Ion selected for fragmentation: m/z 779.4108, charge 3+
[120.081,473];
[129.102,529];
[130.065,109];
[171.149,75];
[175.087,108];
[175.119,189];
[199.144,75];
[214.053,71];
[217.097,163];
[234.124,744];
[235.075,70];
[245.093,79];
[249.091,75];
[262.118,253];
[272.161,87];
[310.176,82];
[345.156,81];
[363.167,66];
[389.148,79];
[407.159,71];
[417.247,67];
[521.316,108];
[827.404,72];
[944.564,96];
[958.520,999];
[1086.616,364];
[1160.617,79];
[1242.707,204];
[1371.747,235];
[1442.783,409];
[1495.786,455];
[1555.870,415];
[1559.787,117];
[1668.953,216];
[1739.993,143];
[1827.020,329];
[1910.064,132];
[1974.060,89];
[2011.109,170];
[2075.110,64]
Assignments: 175.119 = y1 +R, 417.247 = y3 +LE, 958.520 = y8, 1086.616 = y9 +K, 1242.707 = y11 +GV, 1371.747 = y12 +E, 1442.783 = y13 +A, 1555.870 = y14 +L, 1668.953 = y15 +I, 1739.993 = y16 +A, 1827.020 = y17 +S, 1974.060 = y18 +M[Oxidation], 2075.110 = y19 +T, 262.118 = b2 +NF, 363.167 = b3 +T, 1910.064 = y18-CH4SO, 2011.109 = y19-CH4SO, 245.093 = b2-NH3, 345.156 = b3-H2O, 1559.787 = b15-NH3, 234.124 = a2, 235.075 = internal M[Oxidation]S, 249.091 = internal TM[Oxidation], 272.161 = internal SAI, 407.159 = internal TM[Oxidation]SA, 120.081 = imm F
Peptide candidates: {"NFTM[Oxidation]SAILAEGVKPTLTELER": 0.99}
Intensity explained: 75%; Bond coverage: 13 of 20; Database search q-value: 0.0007; Residues whose order the peaks leave open: N1-F2, G11-V12, P14-E18, L19-E20

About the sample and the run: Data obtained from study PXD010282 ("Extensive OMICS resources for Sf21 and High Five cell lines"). Species listed for the study: Spodoptera frugiperda and Trichoplusia ni. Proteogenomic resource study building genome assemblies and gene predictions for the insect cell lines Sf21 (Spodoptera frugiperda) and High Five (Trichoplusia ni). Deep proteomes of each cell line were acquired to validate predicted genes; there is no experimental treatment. Sample details: strain: Sf21; material: cells; extract: tryptic peptides, high pH reversed-phase prefractionated; method: MaxQuant Andromeda peak list, HCD FTMS. Enzymatic digestion was performed using trypsin. Fragment peaks have been charge-reduced to 1+ wherever their charge could be determined.